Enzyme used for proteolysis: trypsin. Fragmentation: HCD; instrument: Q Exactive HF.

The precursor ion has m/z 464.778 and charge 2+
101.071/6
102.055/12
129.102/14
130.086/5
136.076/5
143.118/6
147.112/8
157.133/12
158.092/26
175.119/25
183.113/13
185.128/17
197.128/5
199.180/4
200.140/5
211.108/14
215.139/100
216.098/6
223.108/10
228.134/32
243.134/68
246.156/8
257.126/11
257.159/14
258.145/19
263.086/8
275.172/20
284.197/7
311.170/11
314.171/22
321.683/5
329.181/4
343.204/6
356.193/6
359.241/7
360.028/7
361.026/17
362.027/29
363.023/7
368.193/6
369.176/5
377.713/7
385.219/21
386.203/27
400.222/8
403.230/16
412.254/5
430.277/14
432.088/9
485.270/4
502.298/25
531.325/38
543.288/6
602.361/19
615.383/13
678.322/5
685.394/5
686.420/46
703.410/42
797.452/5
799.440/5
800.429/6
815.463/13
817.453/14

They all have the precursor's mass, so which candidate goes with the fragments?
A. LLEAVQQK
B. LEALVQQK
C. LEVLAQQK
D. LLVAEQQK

Answer: B, LEALVQQK.

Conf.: 0.99
Ion assignments: 101.071 is imm. Q, 102.055 is imm. E, 129.102 is y1-H2O+, 130.086 is y1-NH3+, 147.112 is y1+, 157.133 is int. AL-CO, 185.128 is int. AL, 200.140 is int. VQ-CO, 215.139 is a2+, 228.134 is int. VQ, 243.134 is b2+, 257.126 is int. QQ, 257.159 is y2-H2O+, 258.145 is y2-NH3+, 275.172 is y2+, 284.197 is int. ALV, 314.171 is b3+, 356.193 is int. VQQ, 385.219 is y3-H2O+, 386.203 is y3-NH3+, 403.230 is y3+, 412.254 is int. ALVQ, 485.270 is y4-NH3+, 502.298 is y4+, 615.383 is y5+, 686.420 is y6+, 797.452 is y7-H2O+, 815.463 is y7+